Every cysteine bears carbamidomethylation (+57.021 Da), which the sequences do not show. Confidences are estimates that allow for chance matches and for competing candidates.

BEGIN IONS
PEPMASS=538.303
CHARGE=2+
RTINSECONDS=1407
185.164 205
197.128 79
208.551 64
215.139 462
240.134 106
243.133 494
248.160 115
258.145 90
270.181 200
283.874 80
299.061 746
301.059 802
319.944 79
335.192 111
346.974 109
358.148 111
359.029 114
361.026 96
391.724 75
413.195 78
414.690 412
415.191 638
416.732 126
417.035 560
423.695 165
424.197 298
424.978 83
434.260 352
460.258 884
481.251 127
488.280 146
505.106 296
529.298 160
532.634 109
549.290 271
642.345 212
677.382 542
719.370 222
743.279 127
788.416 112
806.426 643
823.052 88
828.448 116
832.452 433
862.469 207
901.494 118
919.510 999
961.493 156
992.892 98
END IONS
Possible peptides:
#1 GVLEKDVSTK [0.99]
Modified residues: none
Molecular formula: C46H82N12O17
Order not fixed by the main ion series: G1-V2, T9-K10
Explained peaks: 919.510 y8, 460.258 y8++, 806.426 y7, 677.382 y6, 434.260 y4, 549.290 y5, 642.345 b6, 270.181 b3, 529.298 precursor-H2O++, 901.494 y8-H2O, 828.448 b8, 248.160 y2, 788.416 y7-H2O, 335.192 y3

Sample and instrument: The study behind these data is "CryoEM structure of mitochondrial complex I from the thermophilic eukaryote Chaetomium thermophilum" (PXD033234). Sample organism: Thermochaetoides thermophila. Purified complex I reduced with TCEP, alkylated with IAA, digested on S-Trap, C18 desalted; nanoLC on 50 cm C18 column, 45 min gradient, Orbitrap Fusion Lumos data-dependent HCD. Experimental condition: material: purified mitochondrial complex I. The protease used was trypsin. The spectra come from Orbitrap Fusion Lumos, and fragmentation was by HCD.